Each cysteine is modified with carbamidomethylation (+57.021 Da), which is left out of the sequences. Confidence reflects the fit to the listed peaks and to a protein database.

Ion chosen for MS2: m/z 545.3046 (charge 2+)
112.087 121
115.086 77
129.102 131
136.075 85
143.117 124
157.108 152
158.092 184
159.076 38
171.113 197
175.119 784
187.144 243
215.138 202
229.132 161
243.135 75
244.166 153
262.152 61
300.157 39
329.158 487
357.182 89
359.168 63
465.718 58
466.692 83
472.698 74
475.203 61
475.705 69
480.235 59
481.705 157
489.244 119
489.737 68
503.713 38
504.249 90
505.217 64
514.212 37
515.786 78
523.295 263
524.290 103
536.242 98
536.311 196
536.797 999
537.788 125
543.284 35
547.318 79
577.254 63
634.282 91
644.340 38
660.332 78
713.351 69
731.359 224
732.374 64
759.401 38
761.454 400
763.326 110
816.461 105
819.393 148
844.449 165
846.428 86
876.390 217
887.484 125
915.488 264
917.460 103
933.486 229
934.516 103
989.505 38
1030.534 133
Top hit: RGDTLTSIAR
Chance of being right: 99%
Elemental formula: C44H80N16O16
Theoretical neutral mass: 1088.5938 Da
Mass error: +0.8 ppm
Matched intensity: 53%
Backbone bonds with an ion: 7 of 9
Peak annotations: 536.80 (parent-NH3++) | 175.12 (y1) | 329.16 (b3) | 761.45 (y7) | 915.49 (b9) | 187.14 (internal TL-CO) | 933.49 (y9) | 731.36 (b7) | 215.14 (internal TL) | 158.09 (y1-NH3) | 844.45 (b8) | 229.13 (y2-NH3) | 157.11 (y1-H2O) | 112.09 (Imm-R-NH3) | 357.18 (b7-H2O++) | 547.32 (y5) | 713.35 (b7-H2O) | 644.34 (b6) | 543.28 (b5)

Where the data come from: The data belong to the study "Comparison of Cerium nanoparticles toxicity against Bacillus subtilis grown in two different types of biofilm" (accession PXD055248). Species: Bacillus subtilis. Conditions of this sample: strain: NCIB3610. enzyme=trypsin. The measurements were made on Q Exactive.